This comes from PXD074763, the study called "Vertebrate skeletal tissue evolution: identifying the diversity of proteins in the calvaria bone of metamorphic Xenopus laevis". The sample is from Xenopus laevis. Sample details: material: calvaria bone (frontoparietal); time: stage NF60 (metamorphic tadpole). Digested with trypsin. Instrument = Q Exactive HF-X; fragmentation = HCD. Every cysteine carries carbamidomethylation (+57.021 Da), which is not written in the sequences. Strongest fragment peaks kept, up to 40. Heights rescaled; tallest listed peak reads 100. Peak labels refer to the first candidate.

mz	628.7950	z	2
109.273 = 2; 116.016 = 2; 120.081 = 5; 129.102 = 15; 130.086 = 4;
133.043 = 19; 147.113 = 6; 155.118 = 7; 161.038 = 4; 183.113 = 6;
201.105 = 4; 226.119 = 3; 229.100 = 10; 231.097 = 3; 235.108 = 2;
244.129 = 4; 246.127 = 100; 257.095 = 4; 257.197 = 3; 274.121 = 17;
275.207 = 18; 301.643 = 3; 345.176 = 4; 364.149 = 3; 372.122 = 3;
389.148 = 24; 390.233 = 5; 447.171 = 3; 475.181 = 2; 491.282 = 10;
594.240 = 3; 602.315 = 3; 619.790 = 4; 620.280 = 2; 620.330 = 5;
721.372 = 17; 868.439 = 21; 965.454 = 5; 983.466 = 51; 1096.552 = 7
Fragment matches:
imm F: 120.08
y1-H2O: 129.10
y1-NH3: 130.09
a1: 133.04
y1: 147.11
TE internal: 231.10
DK internal: 244.13
a2: 246.13
y2-H2O: 257.20
b2: 274.12
y2: 275.21
TDK internal: 345.18
DFT internal: 364.15
b3: 389.15
y3: 390.23
TETD internal: 447.17
y4: 491.28
y5-H2O: 602.32
p-H2O++: 619.79
p-NH3++: 620.28
y5: 620.33
y6: 721.37
y7: 868.44
y8-H2O: 965.45
y8: 983.47
y9: 1096.55
Rank 1: CLDFTETDKK, probability 99%
PTMs: only the fixed ones | Monoisotopic mass: 1255.5755 Da | Mass error: -0.0 ppm | Backbone bonds with an ion: 9 of 9 | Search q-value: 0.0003 | Measured neutral mass: 1255.575 Da